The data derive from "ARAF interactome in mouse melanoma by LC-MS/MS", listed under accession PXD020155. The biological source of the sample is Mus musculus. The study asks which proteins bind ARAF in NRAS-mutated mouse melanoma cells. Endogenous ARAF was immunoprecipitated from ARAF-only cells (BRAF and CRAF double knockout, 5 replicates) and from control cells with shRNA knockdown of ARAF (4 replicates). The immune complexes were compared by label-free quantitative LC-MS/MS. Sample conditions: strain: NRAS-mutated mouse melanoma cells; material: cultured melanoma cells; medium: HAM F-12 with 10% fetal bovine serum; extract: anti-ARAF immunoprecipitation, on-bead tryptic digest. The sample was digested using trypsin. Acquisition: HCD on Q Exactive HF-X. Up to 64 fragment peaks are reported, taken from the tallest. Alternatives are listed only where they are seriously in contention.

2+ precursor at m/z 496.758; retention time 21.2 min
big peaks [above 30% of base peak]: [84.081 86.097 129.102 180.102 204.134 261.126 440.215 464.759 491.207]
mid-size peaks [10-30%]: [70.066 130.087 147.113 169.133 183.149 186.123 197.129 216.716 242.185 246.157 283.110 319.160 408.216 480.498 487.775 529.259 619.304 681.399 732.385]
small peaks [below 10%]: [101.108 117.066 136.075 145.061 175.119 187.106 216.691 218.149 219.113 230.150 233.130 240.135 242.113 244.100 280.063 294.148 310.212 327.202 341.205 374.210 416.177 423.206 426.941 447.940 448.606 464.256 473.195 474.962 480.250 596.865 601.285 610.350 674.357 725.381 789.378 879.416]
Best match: LM[+15.9949]LKGDDGK
Probability correct: 99%
PTMs: oxidation on M2; Elemental formula: C41H73N11O15S; Monoisotopic mass: 991.5008 Da; Cleavages seen: 7 of 8; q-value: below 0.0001; Observed mass: 991.501 Da; Residues whose order the peaks leave open: G5-D6
Identified fragments: 84.081 immonium K-NH3; 86.097 immonium L/I; 101.108 immonium K; 129.102 y1-H2O; 130.087 y1-NH3; 147.113 y1; 186.123 y2-H2O; 187.106 y2-NH3; 197.129 b2-CH4SO; 204.134 y2; 233.130 a2; 261.126 b2; 310.212 b3-CH4SO; 319.160 y3; 374.210 b3; 408.216 y8-CH4SO++; 416.177 y4-H2O; 440.215 y8++; 464.759 prec-CH4SO++; 473.195 y5-H2O; 491.207 y5; 610.350 b6-CH4SO; 619.304 y6; 674.357 b6; 725.381 b7-CH4SO; 732.385 y7; 789.378 b7; 879.416 y8